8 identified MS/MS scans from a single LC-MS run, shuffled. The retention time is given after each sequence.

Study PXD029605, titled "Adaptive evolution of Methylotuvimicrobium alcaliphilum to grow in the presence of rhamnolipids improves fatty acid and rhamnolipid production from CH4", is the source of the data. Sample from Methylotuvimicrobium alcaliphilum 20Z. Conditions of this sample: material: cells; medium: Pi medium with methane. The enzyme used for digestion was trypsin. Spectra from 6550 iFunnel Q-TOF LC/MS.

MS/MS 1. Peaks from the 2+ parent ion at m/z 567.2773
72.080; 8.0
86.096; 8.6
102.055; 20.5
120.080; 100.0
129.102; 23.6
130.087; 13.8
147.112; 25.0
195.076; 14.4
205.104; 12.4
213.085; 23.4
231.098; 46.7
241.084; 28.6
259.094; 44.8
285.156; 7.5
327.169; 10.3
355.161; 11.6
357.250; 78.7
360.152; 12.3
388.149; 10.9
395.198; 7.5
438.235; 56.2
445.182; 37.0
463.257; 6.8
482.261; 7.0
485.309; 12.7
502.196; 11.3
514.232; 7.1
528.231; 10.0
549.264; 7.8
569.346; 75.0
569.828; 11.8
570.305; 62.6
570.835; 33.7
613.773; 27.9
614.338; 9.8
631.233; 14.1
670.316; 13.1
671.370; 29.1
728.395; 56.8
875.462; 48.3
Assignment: EEFGGEQPLK (99%)
Explained peaks: 86.096 [imm(L/I)]; 102.055 [a1]; 120.080 [imm(F)]; 129.102 [y1-H2O]; 130.087 [y1-NH3]; 147.112 [y1]; 231.098 [a2]; 241.084 [b2-H2O]; 259.094 [b2]; 355.161 [internal EQP]; 357.250 [y3]; 388.149 [b3-H2O]; 438.235 [y8++]; 485.309 [y4]; 502.196 [b5-H2O]; 631.233 [b6-H2O]; 671.370 [y6]; 728.395 [y7]; 875.462 [y8]
Retention time: 10.4 min

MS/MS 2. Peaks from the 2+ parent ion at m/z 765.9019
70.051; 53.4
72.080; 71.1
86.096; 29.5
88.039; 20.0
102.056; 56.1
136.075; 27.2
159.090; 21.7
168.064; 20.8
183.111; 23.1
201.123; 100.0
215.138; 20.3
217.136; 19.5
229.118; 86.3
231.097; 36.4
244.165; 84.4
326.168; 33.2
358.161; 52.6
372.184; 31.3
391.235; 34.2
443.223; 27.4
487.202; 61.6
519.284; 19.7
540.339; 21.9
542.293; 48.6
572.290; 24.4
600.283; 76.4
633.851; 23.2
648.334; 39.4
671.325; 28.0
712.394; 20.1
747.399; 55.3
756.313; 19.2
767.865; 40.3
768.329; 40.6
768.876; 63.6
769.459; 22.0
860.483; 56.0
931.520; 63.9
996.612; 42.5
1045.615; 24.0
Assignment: DLEELALVEQFPK (99%)
Explained peaks: 72.080 [imm(V)]; 86.096 [imm(L/I)]; 88.039 [a1]; 102.056 [imm(E)]; 201.123 [a2]; 229.118 [b2]; 244.165 [y2]; 358.161 [b3]; 391.235 [y3]; 487.202 [b4]; 519.284 [y4]; 572.290 [a5]; 600.283 [b5]; 648.334 [y5]; 671.325 [b6]; 747.399 [y6]; 860.483 [y7]; 931.520 [y8]
Retention time: 58.5 min

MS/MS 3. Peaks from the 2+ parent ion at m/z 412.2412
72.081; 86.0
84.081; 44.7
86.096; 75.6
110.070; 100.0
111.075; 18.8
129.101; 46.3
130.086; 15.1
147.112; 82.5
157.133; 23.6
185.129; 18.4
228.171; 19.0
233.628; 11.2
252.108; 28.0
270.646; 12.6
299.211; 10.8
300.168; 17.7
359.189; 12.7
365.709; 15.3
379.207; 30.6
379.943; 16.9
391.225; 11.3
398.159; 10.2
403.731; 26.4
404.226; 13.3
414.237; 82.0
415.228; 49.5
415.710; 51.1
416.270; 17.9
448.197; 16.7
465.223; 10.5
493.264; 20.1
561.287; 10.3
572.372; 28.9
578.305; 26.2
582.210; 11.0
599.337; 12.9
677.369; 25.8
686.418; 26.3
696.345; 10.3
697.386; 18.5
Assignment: HNGVGLVK (99%)
Explained peaks: 72.081 [imm(V)]; 84.081 [imm(K-NH3)]; 86.096 [imm(L/I)]; 110.070 [imm(H)]; 111.075 [imm(H) 13C]; 129.101 [y1-H2O]; 130.086 [y1-NH3]; 147.112 [y1]; 228.171 [y2-H2O]; 252.108 [b2]; 403.731 [prec-NH3++]; 448.197 [b5-NH3]; 465.223 [b5]; 572.372 [y6]; 578.305 [b6]; 677.369 [b7]; 686.418 [y7]
Retention time: 6.7 min

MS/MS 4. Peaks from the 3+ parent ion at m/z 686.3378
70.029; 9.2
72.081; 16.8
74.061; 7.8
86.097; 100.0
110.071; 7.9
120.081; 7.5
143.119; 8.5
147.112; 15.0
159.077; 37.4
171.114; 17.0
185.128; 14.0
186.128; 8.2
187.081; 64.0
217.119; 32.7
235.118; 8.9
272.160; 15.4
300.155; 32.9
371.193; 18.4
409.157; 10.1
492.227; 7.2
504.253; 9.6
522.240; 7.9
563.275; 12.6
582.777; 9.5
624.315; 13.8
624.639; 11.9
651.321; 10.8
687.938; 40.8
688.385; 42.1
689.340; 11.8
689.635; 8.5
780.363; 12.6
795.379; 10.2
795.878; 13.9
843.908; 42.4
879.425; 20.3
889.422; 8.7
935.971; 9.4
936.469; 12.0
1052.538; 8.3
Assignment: DALAPHISEETLEFHYGK (99%)
Explained peaks: 74.061 [y1++]; 86.097 [imm(L/I)]; 110.071 [imm(H)]; 120.081 [imm(F)]; 147.112 [y1]; 159.077 [a2]; 185.128 [internal AL]; 235.118 [internal PH]; 272.160 [a3]; 300.155 [b3]; 371.193 [b4]; 504.253 [y4]; 582.777 [b11++]; 624.315 [y16+++]; 651.321 [y5]; 780.363 [y6]; 795.379 [y13++]; 795.878 [y13++ 13C]; 843.908 [y14++]; 879.425 [y15++]; 935.971 [y16++]; 936.469 [y16++ 13C]
Retention time: 36.7 min

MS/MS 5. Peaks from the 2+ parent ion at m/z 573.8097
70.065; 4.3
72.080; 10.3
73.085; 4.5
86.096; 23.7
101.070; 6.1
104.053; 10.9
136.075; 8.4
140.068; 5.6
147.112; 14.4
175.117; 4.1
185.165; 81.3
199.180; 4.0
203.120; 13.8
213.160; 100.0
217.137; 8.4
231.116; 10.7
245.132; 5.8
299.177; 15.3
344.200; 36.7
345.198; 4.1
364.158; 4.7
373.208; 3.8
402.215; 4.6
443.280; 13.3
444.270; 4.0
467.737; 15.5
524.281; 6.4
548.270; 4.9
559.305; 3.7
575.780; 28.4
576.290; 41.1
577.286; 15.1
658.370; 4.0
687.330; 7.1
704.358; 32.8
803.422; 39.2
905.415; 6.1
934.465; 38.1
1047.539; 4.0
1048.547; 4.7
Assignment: VLMVQSGDAVK (99%)
Explained peaks: 72.080 [imm(V)]; 86.096 [imm(L/I)]; 101.070 [imm(Q)]; 104.053 [imm(M)]; 147.112 [y1]; 185.165 [a2]; 203.120 [internal MV-CO]; 213.160 [b2]; 217.137 [internal LM-CO]; 231.116 [internal MV]; 245.132 [internal LM]; 344.200 [b3]; 402.215 [y8++]; 467.737 [y9++]; 524.281 [y10++]; 576.290 [y6]; 658.370 [b6]; 687.330 [y7-NH3]; 704.358 [y7]; 803.422 [y8]; 934.465 [y9]; 1047.539 [y10]; 1048.547 [y10 13C]
Retention time: 12.6 min

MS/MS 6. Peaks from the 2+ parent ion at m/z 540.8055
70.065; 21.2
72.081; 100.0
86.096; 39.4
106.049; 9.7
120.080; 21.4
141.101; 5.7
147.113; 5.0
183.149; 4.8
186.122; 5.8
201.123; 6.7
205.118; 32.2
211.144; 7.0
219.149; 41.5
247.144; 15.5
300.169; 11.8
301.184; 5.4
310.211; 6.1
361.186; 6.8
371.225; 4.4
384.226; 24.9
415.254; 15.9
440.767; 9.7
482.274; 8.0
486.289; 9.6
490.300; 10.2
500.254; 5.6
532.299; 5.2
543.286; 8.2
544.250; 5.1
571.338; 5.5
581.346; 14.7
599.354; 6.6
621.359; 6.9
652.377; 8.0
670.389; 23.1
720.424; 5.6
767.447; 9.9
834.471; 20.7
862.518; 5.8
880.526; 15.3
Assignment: FVNVVDLFK (99%)
Explained peaks: 72.081 [imm(V)]; 86.096 [imm(L/I)]; 120.080 [imm(F)]; 147.113 [y1]; 219.149 [a2]; 247.144 [b2]; 361.186 [b3]; 532.299 [prec-NH3++]; 621.359 [y5]; 720.424 [y6]; 834.471 [y7]
Retention time: 57.9 min

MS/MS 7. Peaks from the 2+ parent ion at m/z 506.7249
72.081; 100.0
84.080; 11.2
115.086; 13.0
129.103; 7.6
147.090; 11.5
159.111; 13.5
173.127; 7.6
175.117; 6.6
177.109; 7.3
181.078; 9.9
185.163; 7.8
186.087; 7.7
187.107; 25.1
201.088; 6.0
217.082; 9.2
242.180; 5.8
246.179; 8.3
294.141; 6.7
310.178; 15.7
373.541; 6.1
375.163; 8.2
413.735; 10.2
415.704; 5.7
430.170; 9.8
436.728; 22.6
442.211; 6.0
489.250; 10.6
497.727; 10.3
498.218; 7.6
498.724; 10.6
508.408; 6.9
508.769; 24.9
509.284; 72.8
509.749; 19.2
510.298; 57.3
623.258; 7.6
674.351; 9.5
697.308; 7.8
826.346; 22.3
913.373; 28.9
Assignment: VSEEEEYK (99%)
Explained peaks: 72.081 [imm(V)]; 84.080 [imm(K-NH3)]; 129.103 [y1-H2O]; 159.111 [a2]; 187.107 [b2]; 310.178 [y2]; 497.727 [prec-H2O++]; 498.218 [prec-NH3++]; 697.308 [y5]; 826.346 [y6]; 913.373 [y7]
Retention time: 5.9 min

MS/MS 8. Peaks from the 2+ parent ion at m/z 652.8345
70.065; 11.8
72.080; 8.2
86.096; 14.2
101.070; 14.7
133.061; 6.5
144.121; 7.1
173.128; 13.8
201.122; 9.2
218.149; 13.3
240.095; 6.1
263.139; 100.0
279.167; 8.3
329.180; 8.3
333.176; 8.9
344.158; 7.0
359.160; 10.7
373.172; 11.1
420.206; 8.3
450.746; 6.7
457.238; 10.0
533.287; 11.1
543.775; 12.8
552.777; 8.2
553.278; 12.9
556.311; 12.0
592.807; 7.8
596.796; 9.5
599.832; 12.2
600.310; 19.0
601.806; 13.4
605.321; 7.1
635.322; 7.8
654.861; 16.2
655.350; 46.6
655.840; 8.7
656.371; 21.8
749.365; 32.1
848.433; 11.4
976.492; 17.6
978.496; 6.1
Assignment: LSQQVSELSDAK (99%)
Explained peaks: 72.080 [imm(V)]; 86.096 [imm(L/I)]; 101.070 [imm(Q)]; 173.128 [a2]; 201.122 [b2]; 218.149 [y2]; 329.180 [b3]; 333.176 [y3]; 344.158 [internal SQQ]; 420.206 [y4]; 457.238 [b4]; 533.287 [y5]; 543.775 [y10-H2O++]; 552.777 [y10++]; 556.311 [b5]; 749.365 [y7]; 848.433 [y8]; 976.492 [y9]
Retention time: 9.8 min